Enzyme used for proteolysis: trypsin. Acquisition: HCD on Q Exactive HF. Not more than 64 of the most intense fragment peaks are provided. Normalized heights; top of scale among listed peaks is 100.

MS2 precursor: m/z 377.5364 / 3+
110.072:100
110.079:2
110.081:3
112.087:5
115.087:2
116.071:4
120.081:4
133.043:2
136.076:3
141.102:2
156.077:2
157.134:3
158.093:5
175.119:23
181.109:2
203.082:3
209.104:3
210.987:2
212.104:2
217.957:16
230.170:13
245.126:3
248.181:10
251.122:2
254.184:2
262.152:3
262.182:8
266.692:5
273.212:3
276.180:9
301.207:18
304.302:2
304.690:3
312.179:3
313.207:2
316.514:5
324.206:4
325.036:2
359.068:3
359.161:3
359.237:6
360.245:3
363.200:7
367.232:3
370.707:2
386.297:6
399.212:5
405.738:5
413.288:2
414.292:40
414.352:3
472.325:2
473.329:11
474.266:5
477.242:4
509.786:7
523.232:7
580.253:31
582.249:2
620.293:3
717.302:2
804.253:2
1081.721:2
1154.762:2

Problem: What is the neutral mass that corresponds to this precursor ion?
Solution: The neutral mass is 1129.587 Da, from (m/z − 1.00728) × 3.

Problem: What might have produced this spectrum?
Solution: [TMT6plex]-ALHGC[Carbamidomethyl]TSR
Confidence in the match: firm

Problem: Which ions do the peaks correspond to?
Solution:
mz,ion
110.072,imm H
112.087,imm R-NH3
133.043,imm C(cam)
158.093,y1-NH3
175.119,y1
230.170,cleaved tag
245.126,y2-NH3
262.152,y2
273.212,a1
276.180,b3++
301.207,b1
304.690,b4++
359.161,y6++
363.200,y3
386.297,a2
414.292,b2
523.232,y4
580.253,y5